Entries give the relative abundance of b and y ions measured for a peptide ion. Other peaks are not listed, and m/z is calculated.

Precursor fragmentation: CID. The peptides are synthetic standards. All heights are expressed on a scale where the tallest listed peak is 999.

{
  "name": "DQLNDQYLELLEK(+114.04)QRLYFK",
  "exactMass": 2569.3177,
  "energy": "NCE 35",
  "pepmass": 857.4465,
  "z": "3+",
  "peaks": [[244.093, 250, "b2"], [294.181, 140, "y2"], [357.177, 370, "b3"], [363.719, 20, "y5^2+"], [427.748, 40, "y6^2+"], [457.245, 70, "y3"], [471.220, 130, "b4"], [548.817, 100, "y7^2+"], [570.329, 120, "y4"], [586.247, 150, "b5"], [613.338, 150, "y8^2+"], [669.880, 140, "y9^2+"], [714.305, 60, "b6"], [726.430, 370, "y5"], [790.943, 240, "y11^2+"], [847.485, 250, "y12^2+"], [858.926, 20, "b13^2+"], [877.369, 50, "b7"], [922.955, 20, "b14^2+"], [929.017, 619, "y13^2+"], [990.453, 60, "b8"], [993.046, 949, "y14^2+"], [1001.005, 40, "b15^2+"], [1050.560, 999, "y15^2+"], [1057.547, 50, "b16^2+"], [1096.626, 60, "y7"], [1119.495, 30, "b9"], [1139.079, 80, "b17^2+"], [1212.613, 70, "b18^2+"], [1225.669, 70, "y8"], [1228.153, 20, "y18^2+"], [1338.753, 20, "y9"], [1345.663, 20, "b11"], [1451.837, 10, "y10"], [1474.706, 10, "b12"]]
}

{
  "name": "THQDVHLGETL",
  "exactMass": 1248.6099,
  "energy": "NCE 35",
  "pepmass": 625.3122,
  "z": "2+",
  "peaks": [[233.150, 110, "y2"], [239.114, 699, "b2"], [359.667, 50, "b6^2+"], [367.172, 110, "b3"], [416.209, 90, "b7^2+"], [419.214, 30, "y4"], [444.720, 60, "b8^2+"], [482.199, 420, "b4"], [509.241, 999, "b9^2+"], [532.298, 180, "y5"], [559.765, 749, "b10^2+"], [574.788, 260, "y10^2+"], [581.268, 250, "b5"], [669.357, 270, "y6"], [718.327, 290, "b6"], [768.425, 380, "y7"], [831.411, 340, "b7"], [883.452, 270, "y8"], [888.432, 80, "b8"], [1011.511, 739, "y9"], [1017.475, 180, "b9"]]
}

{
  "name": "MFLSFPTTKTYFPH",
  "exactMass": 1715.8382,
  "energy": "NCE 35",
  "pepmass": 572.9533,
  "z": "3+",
  "peaks": [[253.130, 23, "y2"], [279.116, 182, "b2"], [282.134, 11, "y4^2+"], [392.200, 68, "b3"], [479.232, 34, "b4"], [497.753, 11, "y8^2+"], [546.280, 159, "y9^2+"], [563.261, 45, "y4"], [619.814, 170, "y10^2+"], [626.301, 11, "b5"], [663.330, 363, "y11^2+"], [664.309, 340, "y5"], [719.872, 999, "y12^2+"], [781.392, 11, "b13^2+"], [793.406, 477, "y13^2+"]]
}

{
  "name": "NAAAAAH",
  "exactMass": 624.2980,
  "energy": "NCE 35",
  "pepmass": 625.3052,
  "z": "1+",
  "peaks": [[186.087, 17, "b2"], [227.114, 400, "y2"], [257.124, 133, "b3"], [298.151, 333, "y3"], [328.162, 233, "b4"], [369.188, 300, "y4"], [399.199, 500, "b5"], [440.225, 266, "y5"], [470.236, 999, "b6"], [511.262, 200, "y6"]]
}

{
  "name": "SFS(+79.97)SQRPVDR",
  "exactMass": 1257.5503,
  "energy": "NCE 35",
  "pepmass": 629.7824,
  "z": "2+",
  "peaks": [[235.108, 20, "b2"], [290.146, 60, "y2"], [385.717, 90, "y6^2+"], [402.106, 10, "b3"], [429.233, 999, "y7^2+"], [486.267, 899, "y4"], [512.732, 529, "y8^2+"], [542.727, 30, "b9^2+"], [586.266, 60, "y9^2+"], [617.197, 30, "b5"], [642.368, 30, "y5"], [770.427, 10, "y6"], [773.298, 509, "b6"], [857.459, 30, "y7"], [969.419, 60, "b8"], [1024.457, 20, "y8"], [1084.446, 330, "b9"]]
}

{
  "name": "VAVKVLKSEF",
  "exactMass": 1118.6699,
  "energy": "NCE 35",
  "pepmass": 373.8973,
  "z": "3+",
  "peaks": [[166.086, 50, "y1"], [171.113, 100, "b2"], [312.174, 10, "y5^2+"], [361.708, 40, "y6^2+"], [398.276, 10, "b4"], [425.755, 50, "y7^2+"], [475.289, 999, "y8^2+"], [477.803, 60, "b9^2+"], [510.808, 819, "y9^2+"], [610.429, 20, "b6"], [623.340, 30, "y5"], [722.408, 50, "y6"]]
}

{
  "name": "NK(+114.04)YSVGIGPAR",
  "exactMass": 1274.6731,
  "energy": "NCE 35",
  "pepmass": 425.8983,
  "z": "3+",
  "peaks": [[172.108, 50, "y3^2+"], [175.119, 20, "y1"], [200.619, 120, "y4^2+"], [246.156, 40, "y2"], [257.161, 100, "y5^2+"], [260.629, 70, "b3^2+"], [285.672, 190, "y6^2+"], [335.206, 40, "y7^2+"], [343.209, 509, "y3"], [353.680, 120, "b5^2+"], [357.188, 160, "b2"], [378.722, 60, "y8^2+"], [382.190, 100, "b6^2+"], [400.230, 999, "y4"], [438.732, 480, "b7^2+"], [460.253, 270, "y9^2+"], [467.243, 519, "b8^2+"], [513.314, 160, "y5"], [515.769, 40, "b9^2+"], [520.251, 60, "b3"], [551.288, 20, "b10^2+"], [570.336, 160, "y6"], [581.322, 70, "y10^2+"], [607.283, 10, "b4"], [706.352, 170, "b5"], [763.373, 160, "b6"], [876.457, 40, "b7"]]
}

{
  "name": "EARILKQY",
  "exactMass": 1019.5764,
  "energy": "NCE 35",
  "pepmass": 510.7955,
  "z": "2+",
  "peaks": [[182.081, 40, "y1"], [292.182, 360, "b5^2+"], [310.140, 130, "y2"], [356.229, 70, "b6^2+"], [357.188, 50, "b3"], [410.756, 20, "y6^2+"], [420.259, 509, "b7^2+"], [438.235, 150, "y3"], [446.274, 380, "y7^2+"], [470.272, 30, "b4"], [551.319, 20, "y4"], [583.356, 220, "b5"], [664.403, 20, "y5"], [711.451, 999, "b6"], [839.510, 20, "b7"]]
}

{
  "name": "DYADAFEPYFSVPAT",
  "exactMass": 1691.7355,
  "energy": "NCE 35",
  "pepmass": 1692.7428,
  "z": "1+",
  "peaks": [[683.267, 10, "b6"], [812.310, 92, "b7"], [881.440, 153, "y8"], [1010.483, 31, "y9"], [1072.426, 71, "b9"], [1157.551, 10, "y10"], [1219.494, 306, "b10"], [1306.526, 122, "b11"], [1405.595, 999, "b12"], [1573.685, 71, "b14"]]
}

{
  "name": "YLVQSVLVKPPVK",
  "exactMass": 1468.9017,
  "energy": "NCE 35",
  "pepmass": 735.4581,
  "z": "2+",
  "peaks": [[277.155, 146, "b2"], [343.234, 85, "y3"], [376.223, 73, "b3"], [440.287, 999, "y4"], [504.282, 85, "b4"], [547.850, 146, "y10^2+"], [568.382, 646, "y5"], [591.314, 61, "b5"], [597.384, 414, "y11^2+"], [653.926, 49, "y12^2+"], [662.405, 61, "b12^2+"], [667.450, 512, "y6"], [690.382, 110, "b6"], [780.534, 828, "y7"], [803.466, 171, "b7"], [879.603, 329, "y8"], [902.535, 231, "b8"], [966.635, 536, "y9"], [1030.630, 85, "b9"], [1094.693, 268, "y10"], [1127.682, 12, "b10"], [1193.762, 97, "y11"], [1323.803, 73, "b12"]]
}

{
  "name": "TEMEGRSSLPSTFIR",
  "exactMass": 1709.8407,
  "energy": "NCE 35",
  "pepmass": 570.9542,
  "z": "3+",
  "peaks": [[175.119, 60, "y1"], [231.098, 180, "b2"], [268.663, 30, "y4^2+"], [288.203, 20, "y2"], [360.706, 759, "y6^2+"], [362.138, 60, "b3"], [417.248, 40, "y7^2+"], [435.271, 40, "y3"], [439.687, 70, "b8^2+"], [460.764, 10, "y8^2+"], [491.181, 50, "b4"], [496.229, 460, "b9^2+"], [536.319, 70, "y4"], [544.756, 20, "b10^2+"], [548.202, 20, "b5"], [582.330, 10, "y10^2+"], [610.841, 120, "y11^2+"], [623.351, 80, "y5"], [638.796, 10, "b12^2+"], [675.362, 240, "y12^2+"], [704.303, 20, "b6"], [712.330, 10, "b13^2+"], [720.404, 729, "y6"], [740.882, 999, "y13^2+"], [805.404, 20, "y14^2+"], [833.488, 20, "y7"], [878.367, 60, "b8"], [991.451, 390, "b9"]]
}

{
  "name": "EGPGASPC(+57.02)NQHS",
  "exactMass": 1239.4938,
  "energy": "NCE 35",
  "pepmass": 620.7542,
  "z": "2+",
  "peaks": [[371.167, 20, "y3"], [412.183, 70, "b5"], [415.167, 20, "y7^2+"], [485.210, 70, "y4"], [499.215, 50, "b6"], [527.722, 649, "y10^2+"], [556.233, 40, "y11^2+"], [568.233, 70, "b11^2+"], [645.241, 40, "y5"], [742.294, 999, "y6"], [829.326, 759, "y7"], [900.363, 60, "y8"]]
}

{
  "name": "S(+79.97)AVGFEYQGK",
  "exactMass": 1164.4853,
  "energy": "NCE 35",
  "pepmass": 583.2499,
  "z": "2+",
  "peaks": [[204.134, 60, "y2"], [239.043, 30, "b2"], [332.193, 30, "y3"], [338.111, 629, "b3"], [395.133, 100, "b4"], [464.232, 80, "y8^2+"], [495.256, 180, "y4"], [542.201, 130, "b5"], [624.299, 330, "y5"], [671.244, 40, "b6"], [771.367, 190, "y6"], [828.389, 999, "y7"], [834.307, 20, "b7"], [927.457, 70, "y8"], [962.366, 50, "b8"], [1019.387, 10, "b9"]]
}

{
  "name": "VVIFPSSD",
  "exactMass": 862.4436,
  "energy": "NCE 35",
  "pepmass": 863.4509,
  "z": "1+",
  "peaks": [[308.109, 20, "y3"], [312.228, 30, "b3"], [405.162, 999, "y4"], [459.297, 90, "b4"], [552.230, 609, "y5"], [556.349, 50, "b5"], [643.381, 50, "b6"], [665.314, 210, "y6"], [730.413, 180, "b7"]]
}